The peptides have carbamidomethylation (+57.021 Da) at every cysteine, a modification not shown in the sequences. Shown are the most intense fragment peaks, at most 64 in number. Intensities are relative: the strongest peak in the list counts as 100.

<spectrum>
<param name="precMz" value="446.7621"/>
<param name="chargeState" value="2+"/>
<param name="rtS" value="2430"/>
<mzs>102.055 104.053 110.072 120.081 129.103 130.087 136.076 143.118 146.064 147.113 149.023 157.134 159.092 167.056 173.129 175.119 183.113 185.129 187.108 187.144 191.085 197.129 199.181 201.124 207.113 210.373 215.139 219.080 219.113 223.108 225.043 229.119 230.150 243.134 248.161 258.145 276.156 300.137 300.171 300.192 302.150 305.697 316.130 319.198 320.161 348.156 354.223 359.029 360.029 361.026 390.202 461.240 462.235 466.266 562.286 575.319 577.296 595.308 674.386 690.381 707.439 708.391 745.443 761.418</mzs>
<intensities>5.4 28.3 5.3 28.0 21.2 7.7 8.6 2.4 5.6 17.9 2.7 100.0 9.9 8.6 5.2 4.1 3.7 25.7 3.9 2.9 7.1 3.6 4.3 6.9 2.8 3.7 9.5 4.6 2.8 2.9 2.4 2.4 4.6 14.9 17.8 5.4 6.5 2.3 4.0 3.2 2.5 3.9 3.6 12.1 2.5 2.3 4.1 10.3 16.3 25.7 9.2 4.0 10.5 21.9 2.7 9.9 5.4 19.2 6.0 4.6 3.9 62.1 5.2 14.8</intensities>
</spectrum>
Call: AILEFATK, 99%
Mods: none | Calculated mass: 891.5066 Da | Precursor mass error: +3.4 ppm | Share of listed intensity explained: 60% | Backbone bonds with an ion: 6 of 7 | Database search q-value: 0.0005 | From protein: Uncharacterized protein LOC116293739 (LOC116293739, A0A6P8HWM3) | Position in protein: 152-159 | Order taken from the database: A1-I2
Peak annotations: 102.055 [immonium E], 120.081 [immonium F], 129.103 [y1-H2O], 130.087 [y1-NH3], 147.113 [y1], 157.134 [a2], 185.129 [b2], 215.139 [internal LE-CO], 219.113 [internal FA], 230.150 [y2-H2O], 243.134 [internal LE], 248.161 [y2], 302.150 [internal FAT-H2O], 319.198 [y3], 320.161 [internal FAT], 348.156 [internal EFA], 390.202 [internal LEF], 461.240 [internal LEFA], 466.266 [y4], 577.296 [y5-H2O], 595.308 [y5], 690.381 [y6-H2O], 708.391 [y6]

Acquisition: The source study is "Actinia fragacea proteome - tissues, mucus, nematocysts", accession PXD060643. Species sampled: Actinia fragacea. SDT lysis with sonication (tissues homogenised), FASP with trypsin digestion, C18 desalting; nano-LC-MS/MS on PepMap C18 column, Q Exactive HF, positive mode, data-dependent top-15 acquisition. Digest: trypsin. Acquired on Q Exactive HF with HCD.